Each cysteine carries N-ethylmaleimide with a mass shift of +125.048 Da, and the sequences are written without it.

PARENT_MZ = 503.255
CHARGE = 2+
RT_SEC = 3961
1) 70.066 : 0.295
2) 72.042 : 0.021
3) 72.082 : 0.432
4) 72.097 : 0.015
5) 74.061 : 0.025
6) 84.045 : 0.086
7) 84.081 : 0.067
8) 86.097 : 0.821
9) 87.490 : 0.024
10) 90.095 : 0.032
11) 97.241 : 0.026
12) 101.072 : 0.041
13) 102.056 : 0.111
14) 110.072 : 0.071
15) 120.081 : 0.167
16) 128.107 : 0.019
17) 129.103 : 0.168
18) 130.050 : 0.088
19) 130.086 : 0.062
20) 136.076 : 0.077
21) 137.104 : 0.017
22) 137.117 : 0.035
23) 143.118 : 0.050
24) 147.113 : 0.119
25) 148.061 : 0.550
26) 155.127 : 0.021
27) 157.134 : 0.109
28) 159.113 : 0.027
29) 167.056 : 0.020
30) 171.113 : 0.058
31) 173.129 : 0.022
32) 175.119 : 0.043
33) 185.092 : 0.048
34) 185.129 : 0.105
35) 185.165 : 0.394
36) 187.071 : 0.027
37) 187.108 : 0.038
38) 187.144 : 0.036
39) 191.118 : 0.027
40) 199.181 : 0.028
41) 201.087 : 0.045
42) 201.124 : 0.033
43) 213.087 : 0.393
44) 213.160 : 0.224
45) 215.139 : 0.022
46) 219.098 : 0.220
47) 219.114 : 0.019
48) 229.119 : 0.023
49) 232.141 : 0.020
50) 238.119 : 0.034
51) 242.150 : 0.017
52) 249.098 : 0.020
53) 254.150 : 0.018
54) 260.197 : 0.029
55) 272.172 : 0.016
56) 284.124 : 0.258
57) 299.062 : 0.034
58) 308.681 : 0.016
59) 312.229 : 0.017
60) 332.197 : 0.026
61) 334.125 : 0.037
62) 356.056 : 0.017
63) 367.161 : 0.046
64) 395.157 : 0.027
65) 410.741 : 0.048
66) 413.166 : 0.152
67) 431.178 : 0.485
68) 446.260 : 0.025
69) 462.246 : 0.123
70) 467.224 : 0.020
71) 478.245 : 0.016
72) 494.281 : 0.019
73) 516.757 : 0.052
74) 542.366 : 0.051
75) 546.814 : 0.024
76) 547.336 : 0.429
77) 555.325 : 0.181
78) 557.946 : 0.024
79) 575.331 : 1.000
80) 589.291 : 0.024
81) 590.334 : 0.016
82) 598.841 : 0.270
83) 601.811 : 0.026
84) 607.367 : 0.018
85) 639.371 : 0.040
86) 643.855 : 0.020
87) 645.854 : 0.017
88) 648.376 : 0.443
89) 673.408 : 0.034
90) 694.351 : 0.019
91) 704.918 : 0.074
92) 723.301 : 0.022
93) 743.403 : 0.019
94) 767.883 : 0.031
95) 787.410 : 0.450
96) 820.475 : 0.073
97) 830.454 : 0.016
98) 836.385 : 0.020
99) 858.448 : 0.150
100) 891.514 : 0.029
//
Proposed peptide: RTFGIPDAE - 0.99
Molecular formula: C44H68N12O15
Calculated mass: 1004.4927 Da
Matched intensity: 58%
Cleavages seen: 5 of 8
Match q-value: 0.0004
Source protein: Periodic tryptophan protein 1 homolog (nclb, A1Z8D0)
Residues: 451-459
Measured neutral mass: 1004.495 Da
Annotated peaks: 148.061 = y1, 219.098 = y2, 334.125 = y3, 431.178 = y4, 462.246 = b4, 575.331 = b5, 787.410 = b7, 858.448 = b8, 130.050 = y1-H2O, 201.087 = y2-H2O, 413.166 = y4-H2O, 547.336 = a5, 830.454 = a8, 143.118 = internal GI-CO, 171.113 = internal GI, 185.092 = internal PD-CO, 187.071 = internal DA, 213.087 = internal PD, 284.124 = internal PDA, 70.066 = immonium P, 74.061 = immonium T, 84.045 = immonium E-H2O, 86.097 = immonium L/I, 102.056 = immonium E, 120.081 = immonium F

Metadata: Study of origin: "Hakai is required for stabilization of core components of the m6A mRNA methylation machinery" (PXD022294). Taxon: Drosophila melanogaster. Experimental condition: strain: S2R+; material: cells; silac mix: Hakai knockdown (heavy) vs lacZ control knockdown (light), forward. The peptides come from proteins digested with trypsin. Fragmentation was carried out by HCD, with Q Exactive Plus as the instrument.